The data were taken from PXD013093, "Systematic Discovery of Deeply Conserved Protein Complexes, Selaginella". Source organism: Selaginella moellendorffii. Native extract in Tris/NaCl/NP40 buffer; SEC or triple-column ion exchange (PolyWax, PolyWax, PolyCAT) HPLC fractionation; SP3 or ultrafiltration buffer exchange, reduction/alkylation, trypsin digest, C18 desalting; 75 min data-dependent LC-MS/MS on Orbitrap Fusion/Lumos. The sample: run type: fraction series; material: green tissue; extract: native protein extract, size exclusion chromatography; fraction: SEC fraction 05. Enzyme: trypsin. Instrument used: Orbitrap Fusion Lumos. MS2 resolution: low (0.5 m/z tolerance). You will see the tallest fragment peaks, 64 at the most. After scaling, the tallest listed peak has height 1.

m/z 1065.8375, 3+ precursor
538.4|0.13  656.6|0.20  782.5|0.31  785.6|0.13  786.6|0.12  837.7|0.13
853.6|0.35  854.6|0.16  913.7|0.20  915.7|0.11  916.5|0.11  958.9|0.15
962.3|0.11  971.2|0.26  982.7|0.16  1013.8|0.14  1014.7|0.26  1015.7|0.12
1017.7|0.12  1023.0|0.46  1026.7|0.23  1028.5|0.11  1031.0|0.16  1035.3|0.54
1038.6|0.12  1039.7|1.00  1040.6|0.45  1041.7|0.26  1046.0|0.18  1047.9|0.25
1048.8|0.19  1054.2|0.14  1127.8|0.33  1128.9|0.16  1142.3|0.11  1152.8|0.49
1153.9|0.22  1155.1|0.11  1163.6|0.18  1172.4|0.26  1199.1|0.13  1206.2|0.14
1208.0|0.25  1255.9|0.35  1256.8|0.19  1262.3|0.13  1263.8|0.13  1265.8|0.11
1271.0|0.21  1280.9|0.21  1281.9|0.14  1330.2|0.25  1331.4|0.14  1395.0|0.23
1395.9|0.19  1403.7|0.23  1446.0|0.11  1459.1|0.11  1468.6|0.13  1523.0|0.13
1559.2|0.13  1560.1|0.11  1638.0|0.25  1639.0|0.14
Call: KIEDAVEQTIQW[Trp->Kynurenin]LDQNQLGEADEFEDK
How sure: good
Modifications: oxidation to kynurenine on W12; Elemental formula: C137H211N35O53; Monoisotopic mass: 3194.4891 Da; Cleavages seen: 16 of 26; Order not shown by the fragments: K1-V6, Q15-N16, D22-E23, F24-K27
Fragment annotation:
538.4 y4
782.5 y6
853.6 y7
982.7 y8
1039.7 y9
1152.8 y10
1280.9 y11
1638.0 y14
971.2 y16++
1035.3 y17++
1142.3 y19++
1206.2 y20++
1271.0 y21++
656.6 b6
785.6 b7
913.7 b8
1014.7 b9
1127.8 b10
1255.9 b11
1446.0 b12
1559.2 b13
837.7 b14++
958.9 b16++
1172.4 b20++
1208.0 b21++
962.3 y16-H2O++
1013.8 b17-H2O++
1199.1 b21-H2O++
1459.1 b25-H2O++
854.6 y7 isotope
1015.7 b9 isotope
1040.6 y9 isotope
1128.9 b10 isotope
1153.9 y10 isotope
1256.8 b11 isotope
1281.9 y11 isotope
1560.1 b13 isotope
1639.0 y14 isotope